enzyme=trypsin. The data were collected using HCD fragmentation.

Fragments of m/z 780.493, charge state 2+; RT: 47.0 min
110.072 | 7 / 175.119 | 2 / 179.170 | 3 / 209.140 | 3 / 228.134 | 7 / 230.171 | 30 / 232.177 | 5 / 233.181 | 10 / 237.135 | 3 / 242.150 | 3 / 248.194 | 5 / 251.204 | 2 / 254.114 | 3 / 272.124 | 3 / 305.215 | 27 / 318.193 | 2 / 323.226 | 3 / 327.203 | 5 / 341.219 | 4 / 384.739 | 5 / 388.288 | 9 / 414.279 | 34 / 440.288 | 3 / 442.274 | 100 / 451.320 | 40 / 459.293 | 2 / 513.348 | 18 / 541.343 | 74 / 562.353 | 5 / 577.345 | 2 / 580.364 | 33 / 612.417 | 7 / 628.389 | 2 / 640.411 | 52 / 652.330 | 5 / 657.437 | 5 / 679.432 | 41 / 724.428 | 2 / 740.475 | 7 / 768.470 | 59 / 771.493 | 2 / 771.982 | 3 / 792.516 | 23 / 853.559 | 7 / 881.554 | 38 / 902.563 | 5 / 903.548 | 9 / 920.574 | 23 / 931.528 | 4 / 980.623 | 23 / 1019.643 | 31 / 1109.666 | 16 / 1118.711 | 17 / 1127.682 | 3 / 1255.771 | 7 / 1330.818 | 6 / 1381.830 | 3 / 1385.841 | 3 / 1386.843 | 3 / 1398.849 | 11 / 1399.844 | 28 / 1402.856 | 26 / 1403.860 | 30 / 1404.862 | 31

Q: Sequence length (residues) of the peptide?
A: Residue count: 8.

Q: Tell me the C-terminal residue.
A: Lysine, K.

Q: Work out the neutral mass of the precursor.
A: 1558.971 Da, from (m/z − 1.00728) × 2.

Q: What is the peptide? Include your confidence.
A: [TMTpro]-HVVQIVEK[TMTpro] [99%]

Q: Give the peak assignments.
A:
110.072 → H immonium
228.134 → int. VQ
242.150 → int. QI
305.215 → cleaved tag
327.203 → int. VVQ
341.219 → int. VQI
384.739 → b4++
414.279 → a1+
440.288 → int. VVQI
442.274 → b1+
451.320 → y1+
513.348 → a2+
541.343 → b2+
562.353 → y2-H2O+
580.364 → y2+
612.417 → a3+
640.411 → b3+
679.432 → y3+
740.475 → a4+
768.470 → b4+
771.493 → precursor-H2O++
771.982 → precursor-NH3++
792.516 → y4+
853.559 → a5+
881.554 → b5+
902.563 → y5-H2O+
903.548 → y5-NH3+
920.574 → y5+
980.623 → b6+
1019.643 → y6+
1109.666 → b7+
1118.711 → y7+

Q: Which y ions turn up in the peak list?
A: y1, y2, y3, y4, y5, y6 and y7.

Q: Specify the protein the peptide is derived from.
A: SR-related and CTD-associated factor 4 (SCAF4, O95104, Homo sapiens), residues 42 to 49.